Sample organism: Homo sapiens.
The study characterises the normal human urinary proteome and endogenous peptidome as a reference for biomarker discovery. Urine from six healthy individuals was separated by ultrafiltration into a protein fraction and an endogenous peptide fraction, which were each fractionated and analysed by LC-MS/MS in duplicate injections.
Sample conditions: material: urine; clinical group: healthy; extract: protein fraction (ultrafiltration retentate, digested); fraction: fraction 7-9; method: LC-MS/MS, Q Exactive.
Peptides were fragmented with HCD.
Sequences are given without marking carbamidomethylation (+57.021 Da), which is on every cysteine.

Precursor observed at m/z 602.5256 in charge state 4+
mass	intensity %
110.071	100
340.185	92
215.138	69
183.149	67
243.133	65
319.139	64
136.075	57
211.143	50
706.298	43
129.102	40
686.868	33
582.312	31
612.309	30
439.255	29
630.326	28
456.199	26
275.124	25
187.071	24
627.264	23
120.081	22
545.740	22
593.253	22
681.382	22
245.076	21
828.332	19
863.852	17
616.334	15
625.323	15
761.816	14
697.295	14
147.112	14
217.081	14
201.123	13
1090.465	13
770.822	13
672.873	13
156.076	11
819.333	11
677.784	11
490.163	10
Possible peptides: {"IEPLEVADEGTYSCHLHHHY": "99%"}
PTMs: only the fixed ones
Calculated mass: 2406.0699 Da
Error: +1.4 ppm
Cleavages seen: 13 of 19
Source protein: Matrix remodeling-associated protein 8 (MXRA8, Q9BRK3)
Species: Homo sapiens
Precursor neutral mass: 2406.073 Da
Annotated peaks:
m/z 110.07: immonium H
m/z 340.19: b3+
m/z 215.14: a2+
m/z 183.15: internal-PL-CO
m/z 243.13: b2+
m/z 319.14: y2+
m/z 136.08: immonium Y
m/z 211.14: internal-PL
m/z 706.30: y11++
m/z 582.31: b5+
m/z 439.26: internal-PLEV
m/z 456.20: y3+
m/z 275.12: internal-HH
m/z 187.07: internal-AD
m/z 627.26: y9++
m/z 545.74: y8++
m/z 593.25: y4+
m/z 681.38: b6+
m/z 245.08: internal-DE
m/z 828.33: y13++
m/z 863.85: y14++
m/z 761.82: y12-H2O++
m/z 697.30: y11-H2O++
m/z 217.08: internal-DE-CO
m/z 1090.47: y8+
m/z 770.82: y12++
m/z 819.33: y13-H2O++
m/z 677.78: y10++